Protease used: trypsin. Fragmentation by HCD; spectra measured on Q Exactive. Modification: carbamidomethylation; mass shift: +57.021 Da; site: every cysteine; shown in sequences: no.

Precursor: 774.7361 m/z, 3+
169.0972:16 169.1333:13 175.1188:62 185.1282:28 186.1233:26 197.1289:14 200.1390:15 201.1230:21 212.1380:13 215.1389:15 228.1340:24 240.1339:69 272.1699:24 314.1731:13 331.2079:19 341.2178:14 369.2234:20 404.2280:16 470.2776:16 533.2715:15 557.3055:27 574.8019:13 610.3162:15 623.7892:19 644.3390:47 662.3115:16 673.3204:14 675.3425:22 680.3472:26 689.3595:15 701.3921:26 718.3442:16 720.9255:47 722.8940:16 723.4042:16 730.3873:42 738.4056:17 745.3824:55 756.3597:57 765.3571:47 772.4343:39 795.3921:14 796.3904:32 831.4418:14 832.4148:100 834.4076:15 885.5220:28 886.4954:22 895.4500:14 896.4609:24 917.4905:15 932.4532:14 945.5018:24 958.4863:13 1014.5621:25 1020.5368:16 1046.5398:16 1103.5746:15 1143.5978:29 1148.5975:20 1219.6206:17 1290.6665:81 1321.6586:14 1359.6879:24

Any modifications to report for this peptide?
None to report.

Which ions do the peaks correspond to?
272.1699 y2 | 369.2234 y3 | 470.2776 y4 | 557.3055 y5 | 644.3390 y6 | 745.3824 y7 | 832.4148 y8 | 945.5018 y9 | 1046.5398 y10 | 1103.5746 y11 | 834.4076 y16^2 | 185.1282 b2 | 314.1731 b3 | 1020.5368 b9 | 1148.5975 b10 | 574.8019 b10^2 | 1219.6206 b11 | 610.3162 b11^2 | 689.3595 b13^2 | 1359.6879 b13-H2O | 680.3472 b13-H2O^2

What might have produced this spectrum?
- LAELLDHLDQAGTLSTSSTPRP, probability 0.99

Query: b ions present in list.
b2, b3, b9, b10, b11 and b13.